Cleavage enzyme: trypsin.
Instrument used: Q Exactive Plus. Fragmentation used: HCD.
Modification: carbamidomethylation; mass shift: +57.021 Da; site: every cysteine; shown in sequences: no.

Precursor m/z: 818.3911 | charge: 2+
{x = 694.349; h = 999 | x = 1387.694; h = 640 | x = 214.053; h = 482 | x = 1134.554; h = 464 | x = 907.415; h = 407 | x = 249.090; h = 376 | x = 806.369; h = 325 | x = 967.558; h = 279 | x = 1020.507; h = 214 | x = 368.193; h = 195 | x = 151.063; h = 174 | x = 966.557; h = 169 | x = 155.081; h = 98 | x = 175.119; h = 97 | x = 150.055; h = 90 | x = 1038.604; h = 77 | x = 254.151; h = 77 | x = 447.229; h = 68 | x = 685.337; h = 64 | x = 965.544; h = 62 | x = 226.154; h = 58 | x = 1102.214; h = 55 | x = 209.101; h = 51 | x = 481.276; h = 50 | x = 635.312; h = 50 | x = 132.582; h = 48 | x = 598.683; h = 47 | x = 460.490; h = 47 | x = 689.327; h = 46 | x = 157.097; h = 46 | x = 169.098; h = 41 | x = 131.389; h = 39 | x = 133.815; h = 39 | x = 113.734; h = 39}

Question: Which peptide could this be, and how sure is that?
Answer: TM[+15.9949]PGVNLTGNSTSGQR 0.99

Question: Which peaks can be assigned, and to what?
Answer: {"internal PG": 155.081, "internal GV": 157.097, "y1": 175.119, "b2": 249.090, "internal PGV": 254.151, "internal PGVN": 368.193, "y4": 447.229, "internal PGVNL": 481.276, "y6": 635.312, "y14-18^2": 685.337, "y14^2": 694.349, "y8": 806.369, "y9": 907.415, "y10": 1020.507, "y11": 1134.554, "y14": 1387.694}

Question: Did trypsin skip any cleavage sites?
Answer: No site was missed.